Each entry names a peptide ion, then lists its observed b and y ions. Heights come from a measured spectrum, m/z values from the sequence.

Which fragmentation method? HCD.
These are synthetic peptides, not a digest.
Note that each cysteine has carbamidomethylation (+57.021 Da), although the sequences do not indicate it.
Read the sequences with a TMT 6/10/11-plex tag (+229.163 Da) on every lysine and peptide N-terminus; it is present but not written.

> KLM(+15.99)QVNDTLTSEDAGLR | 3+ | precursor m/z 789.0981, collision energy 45
175.119	5298 y1
288.203	300 y2
294.218	2200 b1^2
345.224	700 y3
350.760	2600 b2^2
416.262	10000 y4
424.277	800 b3^2
488.307	500 b4^2
531.289	1400 y5
537.841	200 b5^2
587.428	2000 b1
594.862	200 b6^2
652.376	700 b7^2
660.331	400 y6
700.512	900 b2
702.900	300 b8^2
747.363	1400 y7
848.411	1700 y8
961.495	1200 y9
1062.543	2000 y10
1177.570	500 y11
1291.612	600 y12
1390.681	200 y13

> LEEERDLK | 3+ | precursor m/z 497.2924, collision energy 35
343.254	1100 b1
376.276	4199 y1
380.748	2000 y4^2
443.745	1100 b5^2
445.269	10000 y5^2
472.297	3000 b2
489.360	2800 y2
501.259	3201 b6^2
509.790	1100 y6^2
574.311	800 y7^2
601.339	4900 b3
604.387	2400 y3
730.382	1000 b4

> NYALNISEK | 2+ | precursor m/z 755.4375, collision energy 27
344.213	7700 b1
376.276	7798 y1
505.318	3401 y2
507.276	6699 b2
578.314	8101 b3
592.350	10000 y3
691.398	7202 b4
705.434	4500 y4
805.441	6699 b5
819.477	8198 y5
918.525	5298 b6
932.561	5200 y6
1003.599	4800 y7
1005.557	1700 b7
1134.599	2300 b8
1166.662	2400 y8

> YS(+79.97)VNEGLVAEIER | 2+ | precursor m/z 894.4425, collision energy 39
175.119	10000 y1
304.162	1000 y2
393.234	6499 b1
417.246	4700 y3
546.288	1000 y4
560.232	500 b2
617.325	1700 y5
716.394	1300 y6
773.343	500 b4
829.478	500 y7
886.499	3899 y8
959.407	800 b6
1015.542	1500 y9
1072.491	600 b7
1129.585	2000 y10
1171.560	300 b8
1228.653	1500 y11